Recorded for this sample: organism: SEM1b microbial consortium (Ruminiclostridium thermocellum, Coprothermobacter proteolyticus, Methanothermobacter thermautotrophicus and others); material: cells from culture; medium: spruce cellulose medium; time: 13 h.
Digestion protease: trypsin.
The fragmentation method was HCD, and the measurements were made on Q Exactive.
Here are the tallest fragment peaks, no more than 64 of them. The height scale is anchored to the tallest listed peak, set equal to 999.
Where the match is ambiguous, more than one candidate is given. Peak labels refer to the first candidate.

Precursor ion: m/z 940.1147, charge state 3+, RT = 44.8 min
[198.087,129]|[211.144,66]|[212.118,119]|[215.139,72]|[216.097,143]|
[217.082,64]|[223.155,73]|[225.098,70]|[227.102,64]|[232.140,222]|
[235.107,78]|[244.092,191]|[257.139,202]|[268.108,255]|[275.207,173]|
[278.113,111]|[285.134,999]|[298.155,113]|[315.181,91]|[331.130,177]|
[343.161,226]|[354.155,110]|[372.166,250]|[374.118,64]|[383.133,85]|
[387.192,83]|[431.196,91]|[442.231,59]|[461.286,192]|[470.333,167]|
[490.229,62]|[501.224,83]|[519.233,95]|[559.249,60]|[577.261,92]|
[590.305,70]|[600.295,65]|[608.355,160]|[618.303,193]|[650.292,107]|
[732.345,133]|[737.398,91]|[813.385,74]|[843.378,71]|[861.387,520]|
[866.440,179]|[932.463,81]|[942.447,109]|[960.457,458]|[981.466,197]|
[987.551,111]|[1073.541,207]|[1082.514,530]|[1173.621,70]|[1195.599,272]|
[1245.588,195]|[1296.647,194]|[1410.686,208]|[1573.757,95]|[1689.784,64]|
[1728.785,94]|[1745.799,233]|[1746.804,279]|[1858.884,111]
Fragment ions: 198.087 -> int NT-H2O, 215.139 -> int TL, 216.097 -> int NT, 217.082 -> int TD, 225.098 -> int HS, 235.107 -> int SF, 244.092 -> int NE, 257.139 -> a2+, 275.207 -> y2+, 278.113 -> int YN, 285.134 -> b2+, 315.181 -> int WK, 343.161 -> int VNE, 354.155 -> b3-H2O+, 372.166 -> b3+, 374.118 -> int DEE, 431.196 -> b7++, 442.231 -> int VNEV, 461.286 -> y3+, 490.229 -> int FVNE, 501.224 -> b4-H2O+, 519.233 -> b4+, 590.305 -> a5+, 600.295 -> b5-H2O+, 608.355 -> y4+, 618.303 -> b5+, 732.345 -> b6+, 737.398 -> y5+, 843.378 -> b7-H2O+, 861.387 -> b7+, 866.440 -> y6+, 932.463 -> a8+, 942.447 -> b8-H2O+, 960.457 -> b8+, 981.466 -> y7+, 1073.541 -> b9+, 1082.514 -> y8+, 1195.599 -> y9+, 1245.588 -> b11+, 1296.647 -> y10+, 1410.686 -> y11+, 1573.757 -> y12+, 1728.785 -> y14-NH3+, 1745.799 -> y14+, 1746.804 -> y14+ iso1, 1858.884 -> y15+
Putative peptide: FHSFVNEVIGDYNTLTDEEFWKK
Confidence: confident, 99%
Precursor error: -2.2 ppm | Bond coverage: 19 of 22 | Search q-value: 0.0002 | Measured neutral mass: 2817.322 Da